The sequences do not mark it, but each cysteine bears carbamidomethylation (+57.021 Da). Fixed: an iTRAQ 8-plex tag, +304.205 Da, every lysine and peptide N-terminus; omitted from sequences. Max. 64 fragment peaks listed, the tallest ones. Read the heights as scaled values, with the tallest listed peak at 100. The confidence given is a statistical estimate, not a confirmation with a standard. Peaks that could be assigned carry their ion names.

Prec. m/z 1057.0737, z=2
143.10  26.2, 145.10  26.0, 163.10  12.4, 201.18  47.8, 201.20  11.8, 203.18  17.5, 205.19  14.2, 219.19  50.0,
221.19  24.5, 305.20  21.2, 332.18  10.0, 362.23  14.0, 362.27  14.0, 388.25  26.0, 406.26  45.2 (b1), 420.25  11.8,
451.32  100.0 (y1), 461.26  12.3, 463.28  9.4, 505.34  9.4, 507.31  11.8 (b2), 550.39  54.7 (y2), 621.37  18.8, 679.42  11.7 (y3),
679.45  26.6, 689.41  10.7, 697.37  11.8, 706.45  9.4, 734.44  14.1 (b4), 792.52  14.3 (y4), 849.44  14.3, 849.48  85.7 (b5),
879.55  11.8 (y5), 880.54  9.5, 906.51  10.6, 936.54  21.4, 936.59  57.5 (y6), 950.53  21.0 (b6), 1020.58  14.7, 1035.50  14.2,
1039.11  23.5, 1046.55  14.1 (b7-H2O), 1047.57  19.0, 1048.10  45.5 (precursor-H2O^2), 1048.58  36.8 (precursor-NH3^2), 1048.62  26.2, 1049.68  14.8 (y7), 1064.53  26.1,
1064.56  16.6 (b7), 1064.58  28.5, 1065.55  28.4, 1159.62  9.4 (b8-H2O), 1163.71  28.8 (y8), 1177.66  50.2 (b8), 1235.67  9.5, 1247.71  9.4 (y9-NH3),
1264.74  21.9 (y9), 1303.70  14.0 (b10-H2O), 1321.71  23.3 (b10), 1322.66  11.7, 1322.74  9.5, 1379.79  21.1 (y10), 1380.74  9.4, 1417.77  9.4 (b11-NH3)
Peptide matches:
1) TTNLDTNIGSLEVK (99%)
Mods: only the fixed ones
Elemental formula: C77[13C]14H157N23[15N]2O31
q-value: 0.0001
Source protein: NADP-dependent oxidoreductase domain-containing protein (Ahy_B06g081202, A0A444YKI2)
Precursor neutral mass: 2112.133 Da
Order taken from the database: N3-L4

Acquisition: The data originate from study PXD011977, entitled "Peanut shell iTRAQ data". Sample species: Arachis hypogaea. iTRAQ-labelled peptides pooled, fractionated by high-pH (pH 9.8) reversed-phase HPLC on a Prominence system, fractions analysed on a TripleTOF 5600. Sample details: run type: fraction series; material: shell; extract: high-pH reversed-phase peptide fraction; itraq channels: mixed treatment conditions. Proteolysis was carried out with trypsin. The mass spectrometer was TripleTOF 5600.